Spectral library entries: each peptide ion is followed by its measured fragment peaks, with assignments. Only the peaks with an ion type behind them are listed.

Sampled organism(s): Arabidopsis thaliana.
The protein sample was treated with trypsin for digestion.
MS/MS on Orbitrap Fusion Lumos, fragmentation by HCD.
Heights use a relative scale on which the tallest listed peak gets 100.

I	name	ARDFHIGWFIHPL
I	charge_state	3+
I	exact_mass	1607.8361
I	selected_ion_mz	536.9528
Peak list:
159.092 : 36.7 "imm. W"
211.144 : 10.3 "y2-H2O"
229.155 : 100.0 "y2"
314.154 : 47.6 "b5++"
343.172 : 15.5 "b3"
366.214 : 12.2 "y3"
370.695 : 8.7 "b6++"
391.177 : 9.7 "int GWF"
398.218 : 11.5 "int FHI"
399.210 : 17.5 "b7++"
490.241 : 16.7 "b4"
492.246 : 26.7 "b8++"
565.782 : 38.3 "b9++"
599.308 : 10.8 "a5"
622.323 : 12.6 "b10++"
622.825 : 14.7 "b10++ 13C"
627.301 : 81.2 "b5"
690.851 : 11.5 "b11++"
691.349 : 12.6 "b11++ 13C"
797.407 : 9.9 "b7"
869.466 : 28.3 "y7"
1130.557 : 8.6 "b9"
1215.641 : 17.5 "a10"
1243.632 : 24.9 "b10"
Certainty: firm

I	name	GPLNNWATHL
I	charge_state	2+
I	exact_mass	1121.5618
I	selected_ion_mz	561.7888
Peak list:
110.071 : 27.1 "imm. H"
127.087 : 59.5 "a2"
145.097 : 4.2 "int AT-CO"
155.082 : 100.0 "b2"
159.092 : 9.9 "imm. W"
173.093 : 5.2 "int AT"
183.149 : 22.9 "int PL-CO"
211.144 : 12.2 "int PL"
239.114 : 9.1 "int TH"
240.171 : 12.7 "a3"
250.156 : 5.4 "b3-H2O"
251.151 : 6.5 "y2-H2O"
268.166 : 18.9 "b3"
269.162 : 50.9 "y2"
325.188 : 7.7 "int PLN"
365.183 : 4.3 "b4-NH3"
370.209 : 30.5 "y3"
382.210 : 9.7 "b4"
415.173 : 5.2 "int NNW"
441.247 : 34.4 "y4"
524.767 : 5.4 "y9-NH3++"
533.279 : 21.1 "y9++"
553.277 : 11.5 "prec-NH3++"
627.327 : 25.6 "y5"
665.311 : 4.2 "b6-NH3"
836.407 : 5.7 "b8-H2O"
838.391 : 16.8 "y7-NH3"
855.413 : 66.2 "y7"
968.496 : 31.2 "y8"
Certainty: firm